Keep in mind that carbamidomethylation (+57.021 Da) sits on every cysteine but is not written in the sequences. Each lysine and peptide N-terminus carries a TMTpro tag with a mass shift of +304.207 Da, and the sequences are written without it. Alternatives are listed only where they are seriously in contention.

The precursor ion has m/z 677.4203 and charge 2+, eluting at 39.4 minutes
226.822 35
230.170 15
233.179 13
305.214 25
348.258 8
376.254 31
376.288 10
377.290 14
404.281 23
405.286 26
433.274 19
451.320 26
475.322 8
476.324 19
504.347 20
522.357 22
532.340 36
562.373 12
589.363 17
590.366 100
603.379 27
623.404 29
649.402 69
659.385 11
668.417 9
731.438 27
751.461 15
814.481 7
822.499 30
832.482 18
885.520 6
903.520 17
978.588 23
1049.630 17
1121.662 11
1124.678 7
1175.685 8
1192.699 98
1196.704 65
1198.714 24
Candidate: AGVAQTAK (confident)
Formula: C47[13C]14H106N12[15N]4O17 | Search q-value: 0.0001
Ion assignments:
451.32: y1
522.36: y2
623.40: y3
751.46: y4
822.50: y5
978.59: y7
376.25: b1
433.27: b2
532.34: b3
603.38: b4
731.44: b5
832.48: b6
903.52: b7
814.48: b6-H2O
348.26: a1
504.35: a3
668.42: prec-H2O++
305.21: tag ion

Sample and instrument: Enzymatic digestion was performed using trypsin. Spectrometer: Orbitrap Fusion Lumos.